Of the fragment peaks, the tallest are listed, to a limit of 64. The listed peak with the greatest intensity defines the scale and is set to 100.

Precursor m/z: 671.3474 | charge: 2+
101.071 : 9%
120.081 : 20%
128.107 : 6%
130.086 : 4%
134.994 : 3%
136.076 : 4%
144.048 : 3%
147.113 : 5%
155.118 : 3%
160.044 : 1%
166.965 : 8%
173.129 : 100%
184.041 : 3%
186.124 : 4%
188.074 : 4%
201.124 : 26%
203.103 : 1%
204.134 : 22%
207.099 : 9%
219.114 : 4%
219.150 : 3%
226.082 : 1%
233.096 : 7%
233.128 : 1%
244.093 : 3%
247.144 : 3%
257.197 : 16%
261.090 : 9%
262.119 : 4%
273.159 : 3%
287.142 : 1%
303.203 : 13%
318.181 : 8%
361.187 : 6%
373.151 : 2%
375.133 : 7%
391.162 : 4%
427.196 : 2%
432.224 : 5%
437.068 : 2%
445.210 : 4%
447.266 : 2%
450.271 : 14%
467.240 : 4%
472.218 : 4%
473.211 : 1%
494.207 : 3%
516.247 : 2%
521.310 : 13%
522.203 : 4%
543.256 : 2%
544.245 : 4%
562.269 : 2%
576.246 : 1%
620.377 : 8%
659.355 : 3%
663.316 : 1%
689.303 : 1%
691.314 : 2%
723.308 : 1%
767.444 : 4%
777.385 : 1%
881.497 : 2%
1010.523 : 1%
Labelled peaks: y_1 +K at 147.113, y_2 +G at 204.134, y_3 +V at 303.203, y_4 +F at 450.271, y_5 +A at 521.310, y_6 +V at 620.377, y_7 +F at 767.444, y_8 +N at 881.497, y_9 +E at 1010.523, b_2 +TV at 201.124, y_1-NH3 at 130.086, y_2-H2O at 186.124, a_2 at 173.129, int AF at 219.114, int FV-CO at 219.150, int EN-H2O at 226.082, int ME-CO at 233.096, int EN at 244.093, int FV at 247.144, int ME at 261.090, int NF at 262.119, int FVA at 318.181, int NFV at 361.187, int ENF-H2O at 373.151, int MEN at 375.133, int ENF at 391.162, int NFVA at 432.224, int MENF at 522.203, imm(F) at 120.081
Best hit: TVMENFVAFVGK
How sure: high
Competing matches: none found
Chemical formula: C62H96N14O17S | Bonds covered: 10 of 11 | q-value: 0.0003 | Precursor neutral mass: 1340.680 Da | Residues the ladder does not order: T1-V2

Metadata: Digested with trypsin. Source instrument: Q Exactive HF.